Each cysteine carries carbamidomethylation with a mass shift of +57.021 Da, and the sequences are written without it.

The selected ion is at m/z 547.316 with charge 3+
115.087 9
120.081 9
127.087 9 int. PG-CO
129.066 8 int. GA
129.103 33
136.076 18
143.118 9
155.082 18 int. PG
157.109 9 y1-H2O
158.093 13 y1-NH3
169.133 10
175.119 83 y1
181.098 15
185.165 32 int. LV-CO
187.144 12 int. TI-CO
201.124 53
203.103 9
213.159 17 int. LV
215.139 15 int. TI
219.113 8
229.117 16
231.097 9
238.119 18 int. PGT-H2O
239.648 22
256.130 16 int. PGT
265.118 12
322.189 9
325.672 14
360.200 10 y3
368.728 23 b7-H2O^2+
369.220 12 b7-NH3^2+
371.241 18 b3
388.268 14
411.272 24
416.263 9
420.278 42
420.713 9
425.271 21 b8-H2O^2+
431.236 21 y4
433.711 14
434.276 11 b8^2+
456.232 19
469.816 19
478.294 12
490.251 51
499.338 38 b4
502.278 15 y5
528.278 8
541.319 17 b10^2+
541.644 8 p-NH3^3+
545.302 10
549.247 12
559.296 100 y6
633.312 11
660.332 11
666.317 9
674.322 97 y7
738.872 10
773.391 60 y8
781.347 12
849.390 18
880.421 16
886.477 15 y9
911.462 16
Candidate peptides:
1) RTIKPGTLVDGAAGQR (confident)
Modifications: none
Calculated monoisotopic mass: 1638.9166 Da
Cleavages seen: 10 of 15
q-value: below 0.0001
Observed mass: 1638.926 Da
Stretches of unproven order: R1-I3, P5-T7, G14-Q15

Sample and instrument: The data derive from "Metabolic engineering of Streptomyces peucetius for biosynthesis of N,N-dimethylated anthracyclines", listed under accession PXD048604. The specimen is from Streptomyces peucetius subsp. caesius. The peptides result from digestion with trypsin. The spectra come from Q Exactive HF, and fragmentation was by HCD.